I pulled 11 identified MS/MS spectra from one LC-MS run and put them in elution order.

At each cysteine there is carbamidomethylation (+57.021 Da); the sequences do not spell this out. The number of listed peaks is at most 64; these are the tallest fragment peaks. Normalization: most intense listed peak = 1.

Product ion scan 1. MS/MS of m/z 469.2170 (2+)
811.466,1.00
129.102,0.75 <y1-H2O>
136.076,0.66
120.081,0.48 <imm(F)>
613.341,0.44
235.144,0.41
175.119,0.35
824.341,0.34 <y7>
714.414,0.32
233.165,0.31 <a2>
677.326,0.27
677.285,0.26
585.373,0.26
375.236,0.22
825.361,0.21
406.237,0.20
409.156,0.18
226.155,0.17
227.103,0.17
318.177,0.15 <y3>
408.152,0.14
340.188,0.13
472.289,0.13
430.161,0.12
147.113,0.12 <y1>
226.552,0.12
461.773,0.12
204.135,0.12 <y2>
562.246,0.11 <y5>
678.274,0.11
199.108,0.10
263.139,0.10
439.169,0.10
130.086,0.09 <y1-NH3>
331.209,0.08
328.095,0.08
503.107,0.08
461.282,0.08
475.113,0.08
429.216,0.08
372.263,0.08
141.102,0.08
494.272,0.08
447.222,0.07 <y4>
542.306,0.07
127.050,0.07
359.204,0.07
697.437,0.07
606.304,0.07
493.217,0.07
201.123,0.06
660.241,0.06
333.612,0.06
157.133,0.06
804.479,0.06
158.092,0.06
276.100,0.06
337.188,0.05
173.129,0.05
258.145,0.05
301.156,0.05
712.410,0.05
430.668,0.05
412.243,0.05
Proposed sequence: IFDDENGK, 99%
Modifications: none; Chemical formula: C40H60N10O16; Share of listed intensity explained: 24%; Bond coverage: 6 of 7; Neutral mass: 936.419 Da

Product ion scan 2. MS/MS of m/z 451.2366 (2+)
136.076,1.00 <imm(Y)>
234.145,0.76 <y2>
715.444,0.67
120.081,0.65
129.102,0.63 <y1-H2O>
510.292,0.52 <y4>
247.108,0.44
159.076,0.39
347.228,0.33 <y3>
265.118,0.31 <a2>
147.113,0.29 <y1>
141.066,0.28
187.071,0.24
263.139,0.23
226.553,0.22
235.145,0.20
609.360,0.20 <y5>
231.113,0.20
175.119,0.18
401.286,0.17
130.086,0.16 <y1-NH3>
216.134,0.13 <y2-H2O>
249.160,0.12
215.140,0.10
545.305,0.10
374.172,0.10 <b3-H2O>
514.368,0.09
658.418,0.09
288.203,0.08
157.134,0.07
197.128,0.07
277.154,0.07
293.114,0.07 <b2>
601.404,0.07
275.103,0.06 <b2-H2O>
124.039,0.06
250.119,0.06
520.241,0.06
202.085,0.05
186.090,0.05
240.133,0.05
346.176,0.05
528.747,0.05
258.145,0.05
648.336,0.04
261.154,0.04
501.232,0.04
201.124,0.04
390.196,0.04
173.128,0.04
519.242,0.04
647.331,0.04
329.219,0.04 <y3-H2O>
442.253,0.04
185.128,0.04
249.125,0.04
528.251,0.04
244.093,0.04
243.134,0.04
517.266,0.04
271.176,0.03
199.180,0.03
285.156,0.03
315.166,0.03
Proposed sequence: EYVYLSK, 99%
Modifications: none; Chemical formula: C43H64N8O13; Share of listed intensity explained: 44%; Bond coverage: 5 of 6; Neutral mass: 900.459 Da

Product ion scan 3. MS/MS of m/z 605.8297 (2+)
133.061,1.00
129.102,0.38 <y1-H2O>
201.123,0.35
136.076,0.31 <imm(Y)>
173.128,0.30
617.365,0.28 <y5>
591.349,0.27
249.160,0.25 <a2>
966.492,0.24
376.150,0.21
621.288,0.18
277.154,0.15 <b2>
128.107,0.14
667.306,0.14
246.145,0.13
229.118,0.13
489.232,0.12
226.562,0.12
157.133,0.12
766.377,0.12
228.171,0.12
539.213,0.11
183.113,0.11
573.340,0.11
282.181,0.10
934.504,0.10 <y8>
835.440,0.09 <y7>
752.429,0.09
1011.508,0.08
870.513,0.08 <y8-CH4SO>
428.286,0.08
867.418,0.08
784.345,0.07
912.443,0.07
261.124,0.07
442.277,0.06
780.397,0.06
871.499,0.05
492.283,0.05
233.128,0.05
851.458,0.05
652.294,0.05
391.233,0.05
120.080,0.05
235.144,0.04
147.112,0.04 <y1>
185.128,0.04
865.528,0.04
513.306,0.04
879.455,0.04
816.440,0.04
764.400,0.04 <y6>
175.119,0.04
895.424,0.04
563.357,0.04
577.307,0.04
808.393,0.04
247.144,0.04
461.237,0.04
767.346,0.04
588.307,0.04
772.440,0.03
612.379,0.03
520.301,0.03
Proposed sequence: IYVAM[Oxidation]PPLYK, 99%
Modifications: oxidation on M5; Chemical formula: C59H91N11O14S; Share of listed intensity explained: 23%; Bond coverage: 5 of 9; Neutral mass: 1209.645 Da

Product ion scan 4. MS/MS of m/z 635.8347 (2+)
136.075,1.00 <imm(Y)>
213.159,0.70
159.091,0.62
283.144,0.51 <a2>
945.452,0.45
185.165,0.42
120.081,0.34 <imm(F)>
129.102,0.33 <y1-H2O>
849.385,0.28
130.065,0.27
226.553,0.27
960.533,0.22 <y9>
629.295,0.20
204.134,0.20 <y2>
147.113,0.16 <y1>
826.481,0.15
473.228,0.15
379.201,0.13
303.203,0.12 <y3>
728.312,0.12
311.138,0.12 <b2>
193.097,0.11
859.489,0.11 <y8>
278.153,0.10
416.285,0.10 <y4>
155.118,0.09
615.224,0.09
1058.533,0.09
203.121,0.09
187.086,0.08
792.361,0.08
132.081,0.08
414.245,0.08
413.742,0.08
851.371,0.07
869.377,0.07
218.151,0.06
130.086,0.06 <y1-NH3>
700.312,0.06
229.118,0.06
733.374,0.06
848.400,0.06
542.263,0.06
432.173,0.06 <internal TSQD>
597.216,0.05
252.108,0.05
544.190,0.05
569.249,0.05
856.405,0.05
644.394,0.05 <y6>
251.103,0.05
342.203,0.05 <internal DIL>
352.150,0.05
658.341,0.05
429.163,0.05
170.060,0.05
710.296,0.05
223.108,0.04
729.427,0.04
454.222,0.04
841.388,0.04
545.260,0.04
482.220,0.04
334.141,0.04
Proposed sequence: YFTSQDILVGK, 99%
Modifications: none; Chemical formula: C59H91N13O18; Share of listed intensity explained: 36%; Bond coverage: 7 of 10; Neutral mass: 1269.655 Da
Likely also present: VMNHSWGGWGYSYTMK, 3+, precursor 635.28. Ions: y2 278.153, y3 379.201, b4 482.220, y4 542.263, b5 569.249, y5 629.295, y6 792.361, y7 849.385

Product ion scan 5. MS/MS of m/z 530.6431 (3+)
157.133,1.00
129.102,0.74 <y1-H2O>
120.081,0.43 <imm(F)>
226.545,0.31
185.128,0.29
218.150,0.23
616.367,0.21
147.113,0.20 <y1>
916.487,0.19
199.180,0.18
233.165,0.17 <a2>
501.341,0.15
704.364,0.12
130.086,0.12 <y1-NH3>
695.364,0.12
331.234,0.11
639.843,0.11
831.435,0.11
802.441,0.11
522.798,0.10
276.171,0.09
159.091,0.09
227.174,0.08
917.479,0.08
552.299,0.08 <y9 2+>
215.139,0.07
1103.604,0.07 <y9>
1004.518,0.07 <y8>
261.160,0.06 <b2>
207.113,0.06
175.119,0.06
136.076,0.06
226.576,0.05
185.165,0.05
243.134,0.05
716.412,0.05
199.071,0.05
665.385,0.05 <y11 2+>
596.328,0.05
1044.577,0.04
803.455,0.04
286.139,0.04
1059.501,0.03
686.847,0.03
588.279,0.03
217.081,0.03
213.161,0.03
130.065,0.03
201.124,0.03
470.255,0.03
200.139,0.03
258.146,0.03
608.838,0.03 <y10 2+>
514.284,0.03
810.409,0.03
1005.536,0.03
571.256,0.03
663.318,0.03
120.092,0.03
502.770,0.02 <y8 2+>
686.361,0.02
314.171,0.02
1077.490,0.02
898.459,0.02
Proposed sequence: FLLIVDELDKEKK, 90%
Modifications: none; Chemical formula: C74H124N16O22; Share of listed intensity explained: 29%; Bond coverage: 5 of 12; Neutral mass: 1588.907 Da

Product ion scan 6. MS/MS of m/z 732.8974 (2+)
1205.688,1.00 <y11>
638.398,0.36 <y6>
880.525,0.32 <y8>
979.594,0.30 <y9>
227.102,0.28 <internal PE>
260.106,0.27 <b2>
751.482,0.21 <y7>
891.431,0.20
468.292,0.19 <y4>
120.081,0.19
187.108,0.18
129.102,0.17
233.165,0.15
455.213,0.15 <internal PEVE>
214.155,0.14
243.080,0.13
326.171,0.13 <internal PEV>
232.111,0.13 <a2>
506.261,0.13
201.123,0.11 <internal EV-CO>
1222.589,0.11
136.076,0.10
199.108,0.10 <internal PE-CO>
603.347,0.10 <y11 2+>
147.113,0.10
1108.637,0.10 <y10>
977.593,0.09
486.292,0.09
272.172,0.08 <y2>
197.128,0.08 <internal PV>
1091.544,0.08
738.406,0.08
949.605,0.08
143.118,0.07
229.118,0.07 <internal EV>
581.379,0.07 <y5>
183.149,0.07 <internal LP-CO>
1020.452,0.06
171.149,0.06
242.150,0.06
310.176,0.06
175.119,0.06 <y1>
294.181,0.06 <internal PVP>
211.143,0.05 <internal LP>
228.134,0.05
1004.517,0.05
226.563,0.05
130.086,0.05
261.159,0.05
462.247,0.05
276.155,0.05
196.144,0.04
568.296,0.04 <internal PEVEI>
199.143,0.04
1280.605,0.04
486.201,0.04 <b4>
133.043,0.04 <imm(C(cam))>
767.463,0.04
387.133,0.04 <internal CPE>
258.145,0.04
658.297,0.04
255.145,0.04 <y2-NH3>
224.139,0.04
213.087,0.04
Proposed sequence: VCPEVEIGLPVPR, 99%
Modifications: only the fixed ones; Chemical formula: C65H109N17O19S; Share of listed intensity explained: 60%; Bond coverage: 10 of 12; Neutral mass: 1463.780 Da
Likely also present: QIMSIGASVDWTR, 2+, precursor 732.37. Ions: b2 242.150, y3 462.247, y8 891.431, y9 1004.517, y10 1091.544, y11 1222.589

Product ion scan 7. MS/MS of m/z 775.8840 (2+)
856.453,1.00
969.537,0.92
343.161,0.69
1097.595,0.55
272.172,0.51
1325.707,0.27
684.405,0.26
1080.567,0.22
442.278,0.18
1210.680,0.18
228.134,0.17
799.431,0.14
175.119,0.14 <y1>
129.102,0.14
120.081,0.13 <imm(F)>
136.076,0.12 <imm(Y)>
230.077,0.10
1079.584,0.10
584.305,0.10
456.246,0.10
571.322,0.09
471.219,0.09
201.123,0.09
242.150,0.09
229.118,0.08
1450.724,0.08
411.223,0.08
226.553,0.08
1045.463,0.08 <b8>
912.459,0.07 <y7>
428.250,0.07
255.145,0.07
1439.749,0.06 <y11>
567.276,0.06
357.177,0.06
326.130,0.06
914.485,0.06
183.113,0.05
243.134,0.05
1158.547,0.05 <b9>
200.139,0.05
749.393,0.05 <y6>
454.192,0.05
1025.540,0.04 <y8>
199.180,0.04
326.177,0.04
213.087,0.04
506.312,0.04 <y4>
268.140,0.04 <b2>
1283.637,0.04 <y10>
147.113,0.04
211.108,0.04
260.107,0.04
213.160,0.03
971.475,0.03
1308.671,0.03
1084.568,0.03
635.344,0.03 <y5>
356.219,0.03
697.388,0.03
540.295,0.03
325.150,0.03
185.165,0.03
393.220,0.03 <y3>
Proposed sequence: [Gln->pyro-Glu]-QREELYNEIFAR, 90%
Modifications: cyclisation to pyroglutamate on the N-terminus; Chemical formula: C69H103N19O22; Share of listed intensity explained: 11%; Bond coverage: 9 of 11; Neutral mass: 1549.753 Da

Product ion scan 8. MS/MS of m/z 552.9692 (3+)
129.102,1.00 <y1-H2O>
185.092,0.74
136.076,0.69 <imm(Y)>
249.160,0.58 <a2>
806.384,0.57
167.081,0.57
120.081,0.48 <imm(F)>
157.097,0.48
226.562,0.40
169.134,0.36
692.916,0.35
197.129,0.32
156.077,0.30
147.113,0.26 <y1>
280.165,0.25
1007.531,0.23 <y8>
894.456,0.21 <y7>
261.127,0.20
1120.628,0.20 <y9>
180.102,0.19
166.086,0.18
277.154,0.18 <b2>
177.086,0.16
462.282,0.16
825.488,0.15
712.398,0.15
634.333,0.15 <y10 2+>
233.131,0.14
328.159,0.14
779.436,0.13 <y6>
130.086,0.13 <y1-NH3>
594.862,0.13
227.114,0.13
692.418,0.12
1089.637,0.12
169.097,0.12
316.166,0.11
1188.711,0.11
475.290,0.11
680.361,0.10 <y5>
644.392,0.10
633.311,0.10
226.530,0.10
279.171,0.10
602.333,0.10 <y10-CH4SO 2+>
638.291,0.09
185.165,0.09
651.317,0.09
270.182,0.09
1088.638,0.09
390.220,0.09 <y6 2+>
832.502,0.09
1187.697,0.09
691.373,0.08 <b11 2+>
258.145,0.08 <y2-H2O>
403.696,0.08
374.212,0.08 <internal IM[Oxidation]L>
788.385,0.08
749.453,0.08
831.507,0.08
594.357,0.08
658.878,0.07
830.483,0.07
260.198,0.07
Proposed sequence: LYIM[Oxidation]LLDVKEFEK, 99%
Modifications: oxidation on M4; Chemical formula: C78H125N15O22S; Share of listed intensity explained: 36%; Bond coverage: 9 of 12; Neutral mass: 1655.886 Da

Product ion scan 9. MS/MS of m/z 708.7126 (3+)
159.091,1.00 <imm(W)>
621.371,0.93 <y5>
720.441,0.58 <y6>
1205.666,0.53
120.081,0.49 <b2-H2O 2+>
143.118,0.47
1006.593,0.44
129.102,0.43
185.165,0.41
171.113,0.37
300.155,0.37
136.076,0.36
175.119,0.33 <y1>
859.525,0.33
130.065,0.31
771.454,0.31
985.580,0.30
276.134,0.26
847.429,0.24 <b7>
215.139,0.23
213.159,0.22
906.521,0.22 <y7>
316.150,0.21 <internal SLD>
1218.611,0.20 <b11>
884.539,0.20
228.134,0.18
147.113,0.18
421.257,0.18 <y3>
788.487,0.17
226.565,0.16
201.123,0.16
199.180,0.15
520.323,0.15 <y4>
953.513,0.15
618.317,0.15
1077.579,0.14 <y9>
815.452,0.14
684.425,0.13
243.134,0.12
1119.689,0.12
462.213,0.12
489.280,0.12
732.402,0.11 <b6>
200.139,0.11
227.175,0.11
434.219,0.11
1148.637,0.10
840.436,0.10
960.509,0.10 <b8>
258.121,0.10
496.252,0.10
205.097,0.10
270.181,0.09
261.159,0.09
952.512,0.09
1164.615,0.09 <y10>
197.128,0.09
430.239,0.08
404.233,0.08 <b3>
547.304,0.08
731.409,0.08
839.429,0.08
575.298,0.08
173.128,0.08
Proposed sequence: KQFQSLDLSGNWVTVFVR, 99%
Modifications: none; Chemical formula: C98H150N26O27; Share of listed intensity explained: 35%; Bond coverage: 11 of 17; Neutral mass: 2123.116 Da
Likely also present: IVGYTISPLLWR, 2+, precursor 709.41. Ions: b2 213.159, b3 270.181, y6 771.454, y7 884.539, y8 985.580, y10 1205.666

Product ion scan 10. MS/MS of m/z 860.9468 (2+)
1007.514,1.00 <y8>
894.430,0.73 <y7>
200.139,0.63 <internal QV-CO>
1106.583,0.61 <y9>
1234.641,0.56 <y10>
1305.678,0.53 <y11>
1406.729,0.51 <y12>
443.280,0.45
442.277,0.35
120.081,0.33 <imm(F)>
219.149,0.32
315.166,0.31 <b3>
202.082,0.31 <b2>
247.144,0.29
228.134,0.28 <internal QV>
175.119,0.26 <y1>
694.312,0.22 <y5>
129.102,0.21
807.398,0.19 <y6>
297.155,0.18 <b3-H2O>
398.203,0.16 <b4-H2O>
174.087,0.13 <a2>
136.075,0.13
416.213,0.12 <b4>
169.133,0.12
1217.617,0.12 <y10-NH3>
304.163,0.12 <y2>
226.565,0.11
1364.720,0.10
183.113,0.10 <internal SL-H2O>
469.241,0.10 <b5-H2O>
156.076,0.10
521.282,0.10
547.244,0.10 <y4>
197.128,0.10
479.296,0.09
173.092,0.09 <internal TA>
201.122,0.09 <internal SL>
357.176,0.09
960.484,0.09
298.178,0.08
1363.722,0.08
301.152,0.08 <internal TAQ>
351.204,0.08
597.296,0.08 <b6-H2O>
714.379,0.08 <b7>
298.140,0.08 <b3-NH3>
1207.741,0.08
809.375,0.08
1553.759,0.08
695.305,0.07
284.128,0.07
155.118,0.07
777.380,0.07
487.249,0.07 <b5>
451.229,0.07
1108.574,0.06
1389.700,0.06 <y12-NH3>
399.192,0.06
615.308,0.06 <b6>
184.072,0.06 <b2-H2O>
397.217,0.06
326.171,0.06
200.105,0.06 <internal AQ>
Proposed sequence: NSLTAQVISLFNEER, 99%
Modifications: none; Chemical formula: C74H121N21O26; Share of listed intensity explained: 69%; Bond coverage: 12 of 14; Neutral mass: 1719.879 Da

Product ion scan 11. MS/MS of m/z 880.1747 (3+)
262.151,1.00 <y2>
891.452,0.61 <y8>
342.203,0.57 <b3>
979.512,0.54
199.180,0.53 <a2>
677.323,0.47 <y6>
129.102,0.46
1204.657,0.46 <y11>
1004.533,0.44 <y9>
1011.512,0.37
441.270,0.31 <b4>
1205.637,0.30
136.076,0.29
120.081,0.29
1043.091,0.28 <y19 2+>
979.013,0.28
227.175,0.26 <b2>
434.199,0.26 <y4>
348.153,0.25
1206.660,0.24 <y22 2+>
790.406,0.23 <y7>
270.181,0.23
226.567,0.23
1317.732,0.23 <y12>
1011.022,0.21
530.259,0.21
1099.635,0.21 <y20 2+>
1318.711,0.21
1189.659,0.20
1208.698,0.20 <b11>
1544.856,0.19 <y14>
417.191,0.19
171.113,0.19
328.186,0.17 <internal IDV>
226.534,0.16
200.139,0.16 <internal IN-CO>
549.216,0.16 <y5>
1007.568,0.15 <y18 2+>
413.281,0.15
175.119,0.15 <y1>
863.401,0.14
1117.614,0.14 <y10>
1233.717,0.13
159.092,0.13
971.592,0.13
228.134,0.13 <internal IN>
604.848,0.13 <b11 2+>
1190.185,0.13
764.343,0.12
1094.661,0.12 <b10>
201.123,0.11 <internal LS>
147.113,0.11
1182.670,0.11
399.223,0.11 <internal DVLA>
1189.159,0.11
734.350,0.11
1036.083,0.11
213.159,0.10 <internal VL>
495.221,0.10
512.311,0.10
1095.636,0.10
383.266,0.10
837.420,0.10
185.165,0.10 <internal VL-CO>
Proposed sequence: IIDVLANNKINILSILTIKDGDSR, 99%
Modifications: none; Chemical formula: C116H204N32O37; Share of listed intensity explained: 55%; Bond coverage: 18 of 23; Neutral mass: 2637.502 Da

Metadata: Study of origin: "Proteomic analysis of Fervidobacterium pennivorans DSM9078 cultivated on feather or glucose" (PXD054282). Species sampled: Fervidobacterium pennivorans DSM 9078. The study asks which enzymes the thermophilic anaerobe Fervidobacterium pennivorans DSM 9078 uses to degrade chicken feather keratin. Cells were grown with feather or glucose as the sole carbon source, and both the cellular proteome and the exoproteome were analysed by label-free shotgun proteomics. Conditions of this sample: strain: DSM 9078; genome: CP003260. The sample was digested using trypsin. The experiment used Orbitrap Exploris 480 as its mass spectrometer.